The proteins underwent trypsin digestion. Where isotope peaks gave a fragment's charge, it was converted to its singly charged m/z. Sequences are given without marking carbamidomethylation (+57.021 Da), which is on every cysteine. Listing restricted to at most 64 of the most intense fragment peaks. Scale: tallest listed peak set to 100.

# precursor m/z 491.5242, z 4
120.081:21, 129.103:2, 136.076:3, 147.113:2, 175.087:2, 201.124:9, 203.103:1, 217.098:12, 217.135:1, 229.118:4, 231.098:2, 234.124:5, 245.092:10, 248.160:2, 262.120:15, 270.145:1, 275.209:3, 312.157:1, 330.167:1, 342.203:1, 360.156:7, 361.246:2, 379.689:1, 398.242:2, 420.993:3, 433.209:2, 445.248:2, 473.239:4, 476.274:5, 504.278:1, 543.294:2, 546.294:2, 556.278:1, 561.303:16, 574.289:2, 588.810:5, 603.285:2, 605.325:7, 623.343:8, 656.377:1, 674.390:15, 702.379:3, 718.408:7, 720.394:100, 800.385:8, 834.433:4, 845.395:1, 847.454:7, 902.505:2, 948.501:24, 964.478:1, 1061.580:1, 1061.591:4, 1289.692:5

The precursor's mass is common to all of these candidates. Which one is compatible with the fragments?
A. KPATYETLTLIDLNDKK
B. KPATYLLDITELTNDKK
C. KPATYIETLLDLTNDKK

KPATYLLDITELTNDKK (B). Matched b and y fragment ions: 5 for A, 15 for B and 10 for C.

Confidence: high, 99%
Annotation: 129.103 = y1-H2O, 136.076 = imm. Y, 147.113 = y1, 270.145 = internal PAT, 275.209 = y2, 312.157 = internal DIT-H2O, 330.167 = internal DIT, 342.203 = internal LLD, 398.242 = b4, 433.209 = internal PATY, 504.278 = y4, 543.294 = b5-H2O, 546.294 = internal PATYL, 561.303 = b5, 588.810 = y10^2, 605.325 = y5, 623.343 = b11^2, 656.377 = b6-H2O, 674.390 = b6, 718.408 = y6, 847.454 = y7, 902.505 = b8, 948.501 = y8, 1061.580 = y9, 1289.692 = y11